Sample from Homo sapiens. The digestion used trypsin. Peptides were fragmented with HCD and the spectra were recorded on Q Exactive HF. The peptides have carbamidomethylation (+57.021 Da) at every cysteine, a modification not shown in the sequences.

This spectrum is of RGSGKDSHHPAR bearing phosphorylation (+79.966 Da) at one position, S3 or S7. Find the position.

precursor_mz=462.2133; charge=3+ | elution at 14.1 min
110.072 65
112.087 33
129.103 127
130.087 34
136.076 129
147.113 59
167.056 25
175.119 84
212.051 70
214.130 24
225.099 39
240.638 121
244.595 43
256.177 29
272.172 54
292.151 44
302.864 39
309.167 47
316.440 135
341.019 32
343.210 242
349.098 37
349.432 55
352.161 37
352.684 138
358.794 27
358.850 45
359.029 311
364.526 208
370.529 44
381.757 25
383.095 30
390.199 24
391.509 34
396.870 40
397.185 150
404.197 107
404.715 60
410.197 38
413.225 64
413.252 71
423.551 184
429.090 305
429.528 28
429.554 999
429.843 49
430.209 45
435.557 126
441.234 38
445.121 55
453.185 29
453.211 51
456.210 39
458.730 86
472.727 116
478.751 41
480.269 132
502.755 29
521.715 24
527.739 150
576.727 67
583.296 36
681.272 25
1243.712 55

S3 accounts for y6^2+ at 352.684, y7^2+ at 410.197 and y9^2+ at 502.755, which S7 cannot do. The modification lies on S3, hence RGS[Phospho]GKDSHHPAR.

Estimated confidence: 99%
Fragment assignments: 110.072 [immonium H], 112.087 [immonium R-NH3], 175.119 [y1], 214.130 [b2], 225.099 [internal-SH], 240.638 [y4^2+], 292.151 [b6-H3PO4^2+], 309.167 [y5^2+], 343.210 [y3], 352.684 [y6^2+], 404.197 [b8-H3PO4^2+], 410.197 [y7^2+], 429.554 [prec-H3PO4^3+], 453.185 [b8^2+], 456.210 [prec-H2O^3+], 472.727 [b9-H3PO4^2+], 480.269 [y4], 502.755 [y9^2+], 521.715 [b9^2+], 583.296 [b6-H3PO4], 681.272 [b6]